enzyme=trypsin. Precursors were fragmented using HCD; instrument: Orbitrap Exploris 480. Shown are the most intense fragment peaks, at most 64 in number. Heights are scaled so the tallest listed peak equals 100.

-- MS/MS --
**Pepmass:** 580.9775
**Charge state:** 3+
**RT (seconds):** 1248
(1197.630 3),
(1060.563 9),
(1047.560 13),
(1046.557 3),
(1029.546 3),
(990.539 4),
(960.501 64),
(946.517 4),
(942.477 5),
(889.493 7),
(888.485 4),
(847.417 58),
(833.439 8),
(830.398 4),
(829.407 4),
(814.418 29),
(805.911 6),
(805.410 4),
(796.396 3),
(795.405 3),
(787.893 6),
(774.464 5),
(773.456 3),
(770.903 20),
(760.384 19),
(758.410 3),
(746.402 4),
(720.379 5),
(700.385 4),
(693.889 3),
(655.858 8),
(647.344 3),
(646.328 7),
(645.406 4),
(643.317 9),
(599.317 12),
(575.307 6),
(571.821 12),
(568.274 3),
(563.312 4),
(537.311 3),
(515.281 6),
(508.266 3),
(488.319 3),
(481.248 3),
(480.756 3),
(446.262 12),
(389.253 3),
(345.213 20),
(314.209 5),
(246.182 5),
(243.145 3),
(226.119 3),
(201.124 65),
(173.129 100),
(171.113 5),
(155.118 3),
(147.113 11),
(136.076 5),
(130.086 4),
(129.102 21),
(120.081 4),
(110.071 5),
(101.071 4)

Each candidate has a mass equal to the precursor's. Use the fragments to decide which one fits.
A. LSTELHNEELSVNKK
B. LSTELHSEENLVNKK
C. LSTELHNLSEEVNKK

Option C.

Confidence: 0.99
Labelled peaks: [(110.071, "immonium H"), (129.102, "y1-H2O"), (130.086, "y1-NH3"), (147.113, "y1"), (173.129, "a2"), (201.124, "b2"), (243.145, "internal NK"), (389.253, "y3"), (488.319, "y4"), (575.307, "p-NH3(3+)"), (599.317, "y10(2+)"), (647.344, "y11-NH3(2+)"), (655.858, "y11(2+)"), (720.379, "y12(2+)"), (746.402, "y6"), (770.903, "y13(2+)"), (795.405, "b7"), (805.410, "y14-H2O(2+)"), (805.911, "y14-NH3(2+)"), (814.418, "y14(2+)"), (833.439, "y7"), (946.517, "y8"), (1060.563, "y9"), (1197.630, "y10")]